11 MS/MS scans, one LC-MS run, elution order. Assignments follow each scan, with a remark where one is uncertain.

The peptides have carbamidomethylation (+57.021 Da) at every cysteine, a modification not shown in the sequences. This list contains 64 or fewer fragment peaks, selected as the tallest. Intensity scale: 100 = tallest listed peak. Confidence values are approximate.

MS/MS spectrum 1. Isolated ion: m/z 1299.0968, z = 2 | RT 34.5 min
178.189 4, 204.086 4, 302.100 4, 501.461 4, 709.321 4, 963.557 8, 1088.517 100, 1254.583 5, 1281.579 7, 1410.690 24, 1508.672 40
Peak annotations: none made
Assignment: no reliable match
Neutral mass: 2596.179 Da

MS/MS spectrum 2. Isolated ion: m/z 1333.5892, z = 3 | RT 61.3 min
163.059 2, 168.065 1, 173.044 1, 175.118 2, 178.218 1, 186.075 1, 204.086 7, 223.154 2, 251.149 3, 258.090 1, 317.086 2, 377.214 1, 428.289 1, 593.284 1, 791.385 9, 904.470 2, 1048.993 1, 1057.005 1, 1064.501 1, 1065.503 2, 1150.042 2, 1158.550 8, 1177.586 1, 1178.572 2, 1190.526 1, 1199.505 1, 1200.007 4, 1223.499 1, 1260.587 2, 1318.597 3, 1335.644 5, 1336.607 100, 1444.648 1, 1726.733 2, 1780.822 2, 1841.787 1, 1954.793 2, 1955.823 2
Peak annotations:
- 175.118: y1
- 377.214: y3
- 593.284: y5
- 791.385: y7
- 904.470: y8
- 1064.501: y9
- 1177.586: y10
- 1065.503: y9 isotope
Assignment: VYDESIQLDHKGTNPCSVNN[Deamidated]GDCSQLCLPTSETTR with an M+2 precursor (prob. 40%) / VYDESIQLDHKGTNPCSVN[Deamidated]NGDCSQLCLPTSETTR with an M+2 precursor (prob. 10%) / VYDESIQLDHKGTN[Deamidated]PCSVNNGDCSQLCLPTSETTR with an M+2 precursor (prob. 5%)
Neutral mass: 3997.746 Da (M+2 peak)

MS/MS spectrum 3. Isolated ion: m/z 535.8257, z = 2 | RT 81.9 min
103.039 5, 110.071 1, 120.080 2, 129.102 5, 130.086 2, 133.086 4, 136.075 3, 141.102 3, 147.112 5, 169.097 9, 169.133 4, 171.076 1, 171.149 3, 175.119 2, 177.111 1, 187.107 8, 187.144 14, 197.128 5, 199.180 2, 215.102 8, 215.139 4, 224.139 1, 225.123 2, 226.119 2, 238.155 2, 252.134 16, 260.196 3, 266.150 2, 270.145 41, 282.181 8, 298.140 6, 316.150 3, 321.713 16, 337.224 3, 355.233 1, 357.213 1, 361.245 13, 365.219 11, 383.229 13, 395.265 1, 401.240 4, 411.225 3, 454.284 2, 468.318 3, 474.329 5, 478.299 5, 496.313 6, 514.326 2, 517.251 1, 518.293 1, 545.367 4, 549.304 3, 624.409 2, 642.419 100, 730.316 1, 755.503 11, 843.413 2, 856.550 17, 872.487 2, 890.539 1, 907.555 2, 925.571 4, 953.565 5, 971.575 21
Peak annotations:
- 147.112: y1
- 260.196: y2
- 361.245: y3
- 474.329: y4
- 545.367: y5
- 642.419: y6
- 321.713: y6++
- 755.503: y7
- 856.550: y8
- 971.575: y9
- 215.102: b2
- 316.150: b3
- 129.102: y1-H2O
- 130.086: y1-NH3
- 624.409: y6-H2O
- 953.565: y9-H2O
- 298.140: b3-H2O
- 411.225: b4-H2O
- 187.107: a2
- 141.102: int(PA-CO)
- 169.097: int(PA)
- 187.144: int(TL-CO)
- 197.128: int(TL-H2O)
- 215.139: int(TL)
- 282.181: int(LPA)
- 383.229: int(TLPA)
- 395.265: int(LPAI)
- 496.313: int(PAITL)
Assignment: VS[Formyl]TLPAITLK (prob. 85%)
Theoretical neutral mass: 1069.6383 Da
Backbone bonds with an ion: 9 of 9
Neutral mass: 1069.637 Da

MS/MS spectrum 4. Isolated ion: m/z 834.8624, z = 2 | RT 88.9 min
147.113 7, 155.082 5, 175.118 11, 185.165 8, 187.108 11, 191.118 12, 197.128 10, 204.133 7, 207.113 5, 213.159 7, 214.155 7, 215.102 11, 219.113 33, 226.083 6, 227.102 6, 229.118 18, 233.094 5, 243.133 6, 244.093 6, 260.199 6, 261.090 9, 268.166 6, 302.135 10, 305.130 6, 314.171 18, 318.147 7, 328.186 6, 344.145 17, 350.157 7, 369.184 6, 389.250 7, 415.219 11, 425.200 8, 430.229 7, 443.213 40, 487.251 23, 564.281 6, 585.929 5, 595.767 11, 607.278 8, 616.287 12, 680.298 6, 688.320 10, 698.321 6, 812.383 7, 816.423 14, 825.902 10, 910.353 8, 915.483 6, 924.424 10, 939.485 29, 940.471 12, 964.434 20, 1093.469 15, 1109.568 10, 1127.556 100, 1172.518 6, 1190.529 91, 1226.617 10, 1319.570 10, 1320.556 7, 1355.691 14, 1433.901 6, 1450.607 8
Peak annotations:
- 175.118: y1
- 389.250: y3
- 688.320: y6
- 964.434: y8
- 1093.469: y9
- 1190.529: y10
- 595.767: y10++
- 1319.570: y11
- 1450.607: y12
- 219.113: b2
- 350.157: b3
- 487.251: y4-NH3
- 1172.518: y10-H2O
- 191.118: a2
Assignment: FAMEPEEFD[Dehydrated]SDTLR (prob. 40%) / FAMEPEEFDSD[Dehydrated]TLR (prob. 35%) / FAMEPEEFDS[Dehydrated]DTLR (prob. 10%)
Neutral mass: 1667.710 Da

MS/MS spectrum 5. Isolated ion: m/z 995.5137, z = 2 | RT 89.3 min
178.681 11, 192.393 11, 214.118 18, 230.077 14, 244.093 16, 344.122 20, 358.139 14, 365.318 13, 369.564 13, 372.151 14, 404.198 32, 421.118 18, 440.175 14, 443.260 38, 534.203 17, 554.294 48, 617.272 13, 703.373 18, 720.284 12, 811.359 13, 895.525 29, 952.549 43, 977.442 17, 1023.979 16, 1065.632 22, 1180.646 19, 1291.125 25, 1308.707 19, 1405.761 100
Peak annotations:
- 443.260: y4
- 895.525: y8
- 952.549: y9
- 1065.632: y10
- 1180.646: y11
- 1308.707: y13
- 1405.761: y14
- 214.118: b2
- 554.294: y5-H2O
- 440.175: b5-NH3
- 244.093: int(DQ)
- 372.151: int(AGDQ)
Assignment: VNAGDQPGADLGPLIT[Formyl]PQAK (prob. 35%)
Neutral mass: 1989.013 Da

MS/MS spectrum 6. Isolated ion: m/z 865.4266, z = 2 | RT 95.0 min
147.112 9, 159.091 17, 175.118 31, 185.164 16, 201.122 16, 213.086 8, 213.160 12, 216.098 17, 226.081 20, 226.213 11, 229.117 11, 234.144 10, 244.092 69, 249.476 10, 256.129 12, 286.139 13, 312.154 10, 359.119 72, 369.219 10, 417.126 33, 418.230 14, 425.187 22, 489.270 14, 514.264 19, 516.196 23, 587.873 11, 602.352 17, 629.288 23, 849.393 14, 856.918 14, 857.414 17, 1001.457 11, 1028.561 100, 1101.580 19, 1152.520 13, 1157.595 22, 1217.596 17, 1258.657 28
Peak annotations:
- 147.112: y1
- 418.230: y4
- 489.270: y5
- 602.352: y6
- 1028.561: y10
- 1157.595: y11
- 1258.657: y12
- 244.092: b2
- 359.119: b3
- 226.081: b2-H2O
- 216.098: a2
- 856.918: precursor-NH3++
- 201.122: int(SI)
- 229.117: int(DI)
- 857.414: precursor-NH3++ isotope
Assignment: NEDITEPQ[Deamidated]SILAAAEK (prob. 95%)
Theoretical neutral mass: 1728.8418 Da
Backbone bonds with an ion: 9 of 15
Neutral mass: 1728.839 Da

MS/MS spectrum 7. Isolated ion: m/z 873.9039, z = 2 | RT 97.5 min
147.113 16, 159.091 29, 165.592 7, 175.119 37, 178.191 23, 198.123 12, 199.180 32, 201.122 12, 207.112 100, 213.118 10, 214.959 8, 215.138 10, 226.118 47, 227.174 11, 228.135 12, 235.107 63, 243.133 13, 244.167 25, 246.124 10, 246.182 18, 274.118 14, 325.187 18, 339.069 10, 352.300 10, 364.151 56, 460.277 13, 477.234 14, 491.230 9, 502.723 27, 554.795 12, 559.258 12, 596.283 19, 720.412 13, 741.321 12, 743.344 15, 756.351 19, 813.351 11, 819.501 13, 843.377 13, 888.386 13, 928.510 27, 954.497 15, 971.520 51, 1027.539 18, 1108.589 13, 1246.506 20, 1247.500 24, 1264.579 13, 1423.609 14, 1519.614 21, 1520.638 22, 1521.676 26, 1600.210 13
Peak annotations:
- 147.113: y1
- 244.167: y2
- 491.230: y4
- 741.321: y6
- 888.386: y7
- 1521.676: y12
- 226.118: b2
- 325.187: b3
- 198.123: a2
Assignment: PQVYEELFSYSCPK (prob. 99%)
Theoretical neutral mass: 1745.7971 Da
Backbone bonds with an ion: 7 of 13
Neutral mass: 1745.793 Da

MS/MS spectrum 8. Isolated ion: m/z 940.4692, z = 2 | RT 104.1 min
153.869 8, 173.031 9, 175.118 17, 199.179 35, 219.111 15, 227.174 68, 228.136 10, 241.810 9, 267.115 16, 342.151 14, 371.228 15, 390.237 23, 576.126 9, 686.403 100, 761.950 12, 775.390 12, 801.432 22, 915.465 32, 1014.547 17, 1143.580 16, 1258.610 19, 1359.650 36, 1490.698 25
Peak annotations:
- 686.403: y6
- 801.432: y7
- 915.465: y8
- 1014.547: y9
- 1143.580: y10
- 1258.610: y11
- 1359.650: y12
- 1490.698: y13
- 227.174: b2
- 390.237: b3
- 199.179: a2
Assignment: ILYMTDEVNDPS[Formyl]LTIK (prob. 55%) / ILYMTDEVNDPSLT[Formyl]IK (prob. 30%)
Neutral mass: 1878.924 Da

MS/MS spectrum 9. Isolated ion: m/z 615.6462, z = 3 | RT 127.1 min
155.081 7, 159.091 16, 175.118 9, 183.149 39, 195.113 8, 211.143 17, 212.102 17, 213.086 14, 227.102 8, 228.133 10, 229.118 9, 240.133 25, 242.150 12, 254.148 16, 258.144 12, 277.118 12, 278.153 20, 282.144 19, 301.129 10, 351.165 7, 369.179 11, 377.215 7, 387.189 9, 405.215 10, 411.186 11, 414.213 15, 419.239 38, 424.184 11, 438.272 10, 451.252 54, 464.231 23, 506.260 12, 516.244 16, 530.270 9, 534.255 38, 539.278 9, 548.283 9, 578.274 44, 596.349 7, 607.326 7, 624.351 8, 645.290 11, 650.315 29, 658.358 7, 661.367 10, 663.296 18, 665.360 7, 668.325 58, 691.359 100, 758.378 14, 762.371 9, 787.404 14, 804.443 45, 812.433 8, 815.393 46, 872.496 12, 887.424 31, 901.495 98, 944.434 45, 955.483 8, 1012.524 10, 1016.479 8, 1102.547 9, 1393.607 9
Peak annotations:
- 278.153: y2
- 464.231: y3
- 578.274: y4
- 691.359: y5
- 804.443: y6
- 901.495: y7
- 451.252: y7++
- 282.144: b3
- 411.186: b4
- 539.278: b5
- 668.325: b6
- 815.393: b7
- 944.434: b8
- 1012.524: y8-H2O
- 650.315: b6-H2O
- 155.081: a2
- 254.148: a3
- 183.149: int(PL-CO)
- 211.143: int(PL)
- 227.102: int(EP)
- 228.133: int(LN)
- 229.118: int(VE)
- 240.133: int(EK-H2O)
- 258.144: int(EK)
- 277.118: int(EF)
- 301.129: int(NW)
- 369.179: int(EKE-H2O)
- 387.189: int(EKE)
- 405.215: int(KEF)
- 414.213: int(LNW)
- 438.272: int(PLLN)
- 534.255: int(EKEF)
- 624.351: int(PLLNW)
- 159.091: immonium W
Assignment: [Glu->pyro-Glu]-EAVEKEFEPLLNWMK (prob. 75%)
Neutral mass: 1843.917 Da

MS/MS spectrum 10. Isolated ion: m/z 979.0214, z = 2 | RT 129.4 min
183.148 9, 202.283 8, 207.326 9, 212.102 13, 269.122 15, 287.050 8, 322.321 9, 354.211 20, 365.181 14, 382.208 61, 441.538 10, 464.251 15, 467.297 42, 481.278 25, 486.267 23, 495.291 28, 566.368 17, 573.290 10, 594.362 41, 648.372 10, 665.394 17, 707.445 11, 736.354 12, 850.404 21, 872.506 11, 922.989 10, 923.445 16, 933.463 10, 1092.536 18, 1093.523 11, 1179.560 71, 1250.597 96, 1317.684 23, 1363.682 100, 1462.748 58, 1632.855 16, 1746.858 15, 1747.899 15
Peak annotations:
- 486.267: y4
- 736.354: y6
- 850.404: y7
- 1092.536: y9
- 1179.560: y10
- 1250.597: y11
- 1363.682: y12
- 1462.748: y13
- 1632.855: y15
- 382.208: b4
- 495.291: b5
- 594.362: b6
- 707.445: b7
- 365.181: b4-NH3
- 183.148: a2
- 354.211: a4
- 467.297: a5
- 566.368: a6
- 212.102: int(PN)
- 269.122: int(PNG)
- 481.278: int(PNGLV)
Assignment: LPNGLVIASLENYSPVS[Formyl]R (prob. 80%)
Neutral mass: 1956.028 Da

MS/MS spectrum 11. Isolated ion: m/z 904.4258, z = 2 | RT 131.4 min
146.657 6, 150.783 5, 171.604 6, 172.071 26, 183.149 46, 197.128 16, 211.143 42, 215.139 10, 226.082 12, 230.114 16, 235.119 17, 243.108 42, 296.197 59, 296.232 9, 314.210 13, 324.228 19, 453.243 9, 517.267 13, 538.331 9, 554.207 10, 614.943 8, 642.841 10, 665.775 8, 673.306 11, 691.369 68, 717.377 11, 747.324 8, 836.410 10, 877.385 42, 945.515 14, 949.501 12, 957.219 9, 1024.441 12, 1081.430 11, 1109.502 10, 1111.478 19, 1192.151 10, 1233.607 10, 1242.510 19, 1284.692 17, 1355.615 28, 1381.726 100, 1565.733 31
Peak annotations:
- 877.385: y7
- 1024.441: y8
- 1111.478: y9
- 1242.510: y10
- 1355.615: y11
- 1565.733: y13
- 172.071: b2
- 243.108: b3
- 453.243: b5
- 226.082: b3-NH3
- 324.228: int(PII)
- 673.306: int(PHFYQ)
Assignment: NGAPIIMSFPHFYQAD (prob. 90%)
Theoretical neutral mass: 1806.8399 Da
Backbone bonds with an ion: 7 of 15
Neutral mass: 1806.837 Da

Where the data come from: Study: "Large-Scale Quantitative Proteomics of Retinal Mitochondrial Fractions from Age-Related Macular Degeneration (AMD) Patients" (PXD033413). The sample was taken from Homo sapiens. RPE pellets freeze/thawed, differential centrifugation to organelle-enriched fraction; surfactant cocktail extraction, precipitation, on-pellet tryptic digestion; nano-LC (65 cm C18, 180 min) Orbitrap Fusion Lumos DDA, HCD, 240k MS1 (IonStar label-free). Sample details: material: retinal pigment epithelium, organelle-enriched fraction; clinical group: no AMD (Minnesota Grading System stage 1). Digestion: trypsin. Acquisition instrument: Orbitrap Fusion Lumos.